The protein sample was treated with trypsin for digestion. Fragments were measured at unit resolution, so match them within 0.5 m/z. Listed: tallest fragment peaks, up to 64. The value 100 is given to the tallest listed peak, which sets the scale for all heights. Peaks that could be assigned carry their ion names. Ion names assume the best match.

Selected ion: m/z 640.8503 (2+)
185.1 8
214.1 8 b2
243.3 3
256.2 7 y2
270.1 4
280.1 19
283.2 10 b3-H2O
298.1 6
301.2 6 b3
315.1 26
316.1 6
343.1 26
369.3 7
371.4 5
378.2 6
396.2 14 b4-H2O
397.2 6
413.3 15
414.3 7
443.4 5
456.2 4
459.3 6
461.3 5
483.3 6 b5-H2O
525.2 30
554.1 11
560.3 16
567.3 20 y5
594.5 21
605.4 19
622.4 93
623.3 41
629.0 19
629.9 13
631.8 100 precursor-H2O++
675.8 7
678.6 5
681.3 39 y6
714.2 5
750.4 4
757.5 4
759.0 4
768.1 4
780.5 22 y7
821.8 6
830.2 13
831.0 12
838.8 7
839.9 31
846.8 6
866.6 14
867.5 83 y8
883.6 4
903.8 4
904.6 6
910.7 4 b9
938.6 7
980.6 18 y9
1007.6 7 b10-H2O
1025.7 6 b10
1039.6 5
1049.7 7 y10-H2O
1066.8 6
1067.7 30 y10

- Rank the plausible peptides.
  VNSISVNPVDTK[Label:13C(6)15N(2)]
Confidence: high

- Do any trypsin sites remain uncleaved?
  No.

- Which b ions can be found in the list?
  b2, b3, b9 and b10.

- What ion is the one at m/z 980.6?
  Identity of m/z 980.6: y9 - the last 9 residues (ISVNPVDTK), charge 1+.

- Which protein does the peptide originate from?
  Zinc-type alcohol dehydrogenase-like protein SAV2186 (SAV2186, P63475), residues 37 to 48.